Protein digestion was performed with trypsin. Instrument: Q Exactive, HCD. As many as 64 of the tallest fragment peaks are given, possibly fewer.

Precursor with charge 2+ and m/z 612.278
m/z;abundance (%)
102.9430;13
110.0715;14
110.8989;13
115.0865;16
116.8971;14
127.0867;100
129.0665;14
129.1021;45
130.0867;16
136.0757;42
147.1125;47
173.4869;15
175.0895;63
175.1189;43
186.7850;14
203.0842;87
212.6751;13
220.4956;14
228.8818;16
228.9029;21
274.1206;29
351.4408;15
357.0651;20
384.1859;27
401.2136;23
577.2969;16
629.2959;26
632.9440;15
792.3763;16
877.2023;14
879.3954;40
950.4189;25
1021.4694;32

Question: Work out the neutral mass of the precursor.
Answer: A neutral mass of 1222.541 Da follows from (m/z − 1.00728) × 2.

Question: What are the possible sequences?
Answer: AMAASYNNPER
Confidence: 0.99
Other contenders: none

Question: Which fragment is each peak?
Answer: y(1) (175.1189); y(3) (401.2136); y(5) (629.2959); y(7) (879.3954); y(9) (1021.4694); b(2) (203.0842); b(3) (274.1206); y(3)-NH3 (384.1859); a(2) (175.0895); imm. Y (136.0757)

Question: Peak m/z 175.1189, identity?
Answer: Ion y(1) is the peak at m/z 175.1189: the last residue (R), charge 1+.

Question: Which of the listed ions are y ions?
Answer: y1, y3, y5, y7 and y9.

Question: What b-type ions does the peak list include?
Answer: b2 and b3.

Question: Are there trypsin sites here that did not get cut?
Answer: There are none.